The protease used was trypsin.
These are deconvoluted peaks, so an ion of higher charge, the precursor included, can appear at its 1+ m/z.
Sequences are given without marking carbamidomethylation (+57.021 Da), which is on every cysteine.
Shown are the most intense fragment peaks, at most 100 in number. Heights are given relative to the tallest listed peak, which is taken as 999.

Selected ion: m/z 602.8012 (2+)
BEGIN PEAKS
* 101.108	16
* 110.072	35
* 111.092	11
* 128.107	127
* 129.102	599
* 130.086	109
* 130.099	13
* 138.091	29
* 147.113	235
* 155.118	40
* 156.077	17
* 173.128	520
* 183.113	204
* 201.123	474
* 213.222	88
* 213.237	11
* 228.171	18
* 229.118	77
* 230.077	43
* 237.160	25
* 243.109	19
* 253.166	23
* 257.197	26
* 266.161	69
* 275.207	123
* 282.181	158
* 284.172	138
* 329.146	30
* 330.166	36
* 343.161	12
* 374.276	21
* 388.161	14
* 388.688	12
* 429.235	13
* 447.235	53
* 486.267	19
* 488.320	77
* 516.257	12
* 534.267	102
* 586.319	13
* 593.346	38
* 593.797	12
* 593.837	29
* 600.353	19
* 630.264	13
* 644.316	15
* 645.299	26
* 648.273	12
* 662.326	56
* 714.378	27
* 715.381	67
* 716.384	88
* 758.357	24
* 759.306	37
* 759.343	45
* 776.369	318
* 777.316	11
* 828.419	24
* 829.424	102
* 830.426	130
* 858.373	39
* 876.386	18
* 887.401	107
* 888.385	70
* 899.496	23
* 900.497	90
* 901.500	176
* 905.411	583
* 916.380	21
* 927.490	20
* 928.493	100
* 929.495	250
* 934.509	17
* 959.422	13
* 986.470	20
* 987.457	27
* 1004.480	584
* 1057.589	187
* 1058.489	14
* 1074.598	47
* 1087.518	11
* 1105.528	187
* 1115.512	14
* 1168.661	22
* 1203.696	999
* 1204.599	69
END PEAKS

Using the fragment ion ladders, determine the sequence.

At charge 2+, a precursor m/z of 602.8012 gives a neutral mass of 1203.588 Da.

y ions, from the C-terminus, starting at water plus a proton (19.018):
y1 147.113: +128.095 = K
y2 284.172: +137.059 = H
y3 447.235: +163.063 = Y
y4 534.267: +87.032 = S
y5 662.326: +128.059 = Q
y6 776.369: +114.043 = N
y7 905.411: +129.042 = E
y8 1004.480: +99.069 = V
y9 1105.528: +101.048 = T
From the last y ion up to MH+: 99.07 = V

For the b series, read from the N-terminus and start from a proton (1.007):
b2 201.123: +200.116 = a gap that may be L/I + S, or T + V (this step gives no order)
b4 429.235: +228.112 = a gap that may be D + L/I, or E + V, or M + P (this step gives no order)
b? 1058.489: +629.254 = a gap, not read here
MH+ less water exceeds the last b ion by 128.10, corresponding to K

Answer: the peptide is VTVENQSYHK, with calculated mass 1203.588 Da.

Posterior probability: 99%
Identified fragments: y1 147.113; y2 284.172; y3 447.235; y4 534.267; y5 662.326; y6 776.369; y6++ 388.688; y7 905.411; y8 1004.480; y9 1105.528; b2 201.123; b4 429.235; b9 1058.489; y1-H2O 129.102; y1-NH3 130.086; y2-H2O 266.161; y4-H2O 516.257; y5-H2O 644.316; y5-NH3 645.299; y6-NH3 759.343; y7-H2O 887.401; y7-NH3 888.385; y8-H2O 986.470; y8-NH3 987.457; y9-H2O 1087.518; b2-H2O 183.113; b3-H2O 282.181; a2 173.128; precursor-H2O++ 593.797; precursor 1204.599; int(VE) 229.118; int(NQ) 243.109; int(TVE) 330.166; int(VEN) 343.161; int(SYH) 388.161; immonium K 101.108; immonium H 110.072